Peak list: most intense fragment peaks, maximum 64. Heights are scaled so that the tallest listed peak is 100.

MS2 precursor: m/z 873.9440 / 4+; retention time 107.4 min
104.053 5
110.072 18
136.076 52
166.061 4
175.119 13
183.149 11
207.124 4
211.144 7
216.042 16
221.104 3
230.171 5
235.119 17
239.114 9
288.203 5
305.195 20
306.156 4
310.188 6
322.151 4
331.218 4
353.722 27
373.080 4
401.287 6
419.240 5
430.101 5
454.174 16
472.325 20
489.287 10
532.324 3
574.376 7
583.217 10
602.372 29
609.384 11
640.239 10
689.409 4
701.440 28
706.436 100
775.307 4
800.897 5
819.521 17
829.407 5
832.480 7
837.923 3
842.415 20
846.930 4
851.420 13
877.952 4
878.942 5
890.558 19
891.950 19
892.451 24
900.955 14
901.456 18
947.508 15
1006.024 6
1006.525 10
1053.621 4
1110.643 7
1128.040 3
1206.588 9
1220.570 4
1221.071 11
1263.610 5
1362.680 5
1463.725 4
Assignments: M immonium 104.053, H immonium 110.072, Y immonium 136.076, y(1) 175.119, internal PI-CO 183.149, internal PH-CO 207.124, internal PI 211.144, Y(ph) immonium 216.042, internal TH-H2O 221.104, tag ion 230.171, internal PH 235.119, internal TH 239.114, y(2) 288.203, y(5)++ 305.195, internal PHA 306.156, b(1) 331.218, y(6)++ 353.722, internal Y(+79.97)E 373.080, y(3) 401.287, internal ALPH 419.240, internal Y(+79.97)EG 430.101, internal PIY(+79.97) 454.174, y(4) 472.325, b(3) 489.287, internal PHAIL 532.324, a(4) 574.376, internal PIY(+79.97)E 583.217, b(4) 602.372, y(5) 609.384, internal PIY(+79.97)EG 640.239, y(6)-NH3 689.409, b(5) 701.440, y(6) 706.436, b(14)++ 800.897, y(7) 819.521, b(6) 832.480, y(14)-H2O++ 837.923, b(15)-H2O++ 842.415, y(14)++ 846.930, b(15)++ 851.420, y(8) 890.558, b(16)-H2O++ 891.950, b(16)-H2O++ isotope 892.451, b(16)++ 900.955, b(16)++ isotope 901.456, b(7) 947.508, b(18)++ 1006.024, b(18)++ isotope 1006.525, y(9) 1053.621, y(10) 1110.643, b(10) 1206.588, b(21)++ 1220.570, b(21)++ isotope 1221.071, b(11) 1263.610, b(12) 1362.680, b(13) 1463.725
Potential peptides: {"(+229.16)-TTGIVMDSGDGVTHTVPIY(+79.97)EGYALPHAILR": "99%"}
PTMs: a TMT 6/10/11-plex tag on the N-terminus and phosphorylation on Y19
Calculated mass: 3491.7363 Da
Bonds covered: 24 of 29
Order taken from the database: T2-G3, S8-D10, P17-I18, Y19-E20

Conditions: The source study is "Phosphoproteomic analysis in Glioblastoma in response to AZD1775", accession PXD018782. Source organism: Homo sapiens. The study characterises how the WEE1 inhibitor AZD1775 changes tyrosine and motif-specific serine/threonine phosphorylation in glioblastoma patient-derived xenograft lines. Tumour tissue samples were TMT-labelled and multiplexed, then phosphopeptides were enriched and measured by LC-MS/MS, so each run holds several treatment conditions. Experimental condition: strain: patient-derived xenograft line GBM22; material: glioblastoma xenograft tumour tissue; health: glioblastoma; method: TMT6plex labelling. Peptides were generated by digestion with trypsin. The peptide ions were fragmented by HCD.